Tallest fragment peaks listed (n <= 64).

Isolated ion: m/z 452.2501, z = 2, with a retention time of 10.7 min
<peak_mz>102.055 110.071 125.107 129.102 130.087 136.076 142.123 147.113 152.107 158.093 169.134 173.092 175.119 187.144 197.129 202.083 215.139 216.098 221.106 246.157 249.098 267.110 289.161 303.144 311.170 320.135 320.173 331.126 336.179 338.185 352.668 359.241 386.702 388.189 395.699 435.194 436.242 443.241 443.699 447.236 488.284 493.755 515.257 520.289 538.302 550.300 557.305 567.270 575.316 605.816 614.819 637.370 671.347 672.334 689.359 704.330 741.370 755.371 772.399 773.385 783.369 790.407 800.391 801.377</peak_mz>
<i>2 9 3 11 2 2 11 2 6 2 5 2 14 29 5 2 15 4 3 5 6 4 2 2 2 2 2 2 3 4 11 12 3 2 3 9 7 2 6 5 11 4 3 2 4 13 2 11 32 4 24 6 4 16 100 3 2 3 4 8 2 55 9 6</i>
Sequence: LTNSELAR
Confidence in the match: 99%
Other possibilities: -
Modifications: none; Theoretical neutral mass: 902.4821 Da; Explained intensity: 61%; Protein match: Ribose-phosphate pyrophosphokinase (prsA, Q6M061); Protein positions: 19-26; Order not fixed by the main ion series: none
Annotation: {"102.055": "Imm-E", "158.093": "y1-17", "175.119": "y1", "187.144": "a2", "197.129": "b2-18", "202.083": "int(NS)", "215.139": "b2", "216.098": "int(TN)", "246.157": "y2", "311.170": "b3-18", "331.126": "int(NSE)", "336.179": "y6-18(2+)", "359.241": "y3", "386.702": "y7-18(2+)", "443.241": "precursor-18(2+)", "488.284": "y4", "557.305": "y5-18", "575.316": "y5", "671.347": "y6-18", "672.334": "y6-17", "689.359": "y6", "772.399": "y7-18", "773.385": "y7-17", "790.407": "y7"}

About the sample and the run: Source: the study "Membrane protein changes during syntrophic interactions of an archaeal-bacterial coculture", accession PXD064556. The study's record names Nitratidesulfovibrio vulgaris str. Hildenborough and Methanococcus maripaludis S2. The sample: treatment: monoculture; material: whole cells; medium: CCMA medium, anaerobic, 37 °C; time: stationary phase. Proteolysis was carried out with trypsin. Fragmentation by HCD; spectra measured on Orbitrap Exploris 480.